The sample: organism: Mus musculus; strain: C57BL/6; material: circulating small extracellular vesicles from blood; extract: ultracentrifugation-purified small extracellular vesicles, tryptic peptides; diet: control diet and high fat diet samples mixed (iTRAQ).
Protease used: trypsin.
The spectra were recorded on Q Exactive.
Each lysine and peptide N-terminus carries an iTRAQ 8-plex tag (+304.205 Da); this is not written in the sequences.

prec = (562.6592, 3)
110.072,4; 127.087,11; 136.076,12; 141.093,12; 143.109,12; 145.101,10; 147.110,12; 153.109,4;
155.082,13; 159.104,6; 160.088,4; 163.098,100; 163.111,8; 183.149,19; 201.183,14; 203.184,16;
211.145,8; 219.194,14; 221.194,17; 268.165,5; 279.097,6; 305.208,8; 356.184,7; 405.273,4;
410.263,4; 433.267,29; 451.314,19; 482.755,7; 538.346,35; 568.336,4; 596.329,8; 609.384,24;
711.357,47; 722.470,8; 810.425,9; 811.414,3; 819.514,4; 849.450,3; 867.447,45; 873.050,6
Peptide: QYN[Deamidated]VGPLASK
Confidence: 0.99
Modified residues: deamidation on N3 | Backbone bonds with an ion: 9 of 9 | Measured neutral mass: 1684.956 Da | Order taken from the database: none
Fragment annotation: int. GP-CO = 127.087, imm. Y = 136.076, int. GP = 155.082, int. PL-CO = 183.149, int. PL = 211.145, int. GPL = 268.165, int. YN[Deamidated] = 279.097, cleaved tag = 305.208, a1 = 405.273, y5^2 = 410.263, b1 = 433.267, y1 = 451.314, y2 = 538.346, a2 = 568.336, b2 = 596.329, y3 = 609.384, b3 = 711.357, y4 = 722.470, b4 = 810.425, y5 = 819.514, b5 = 867.447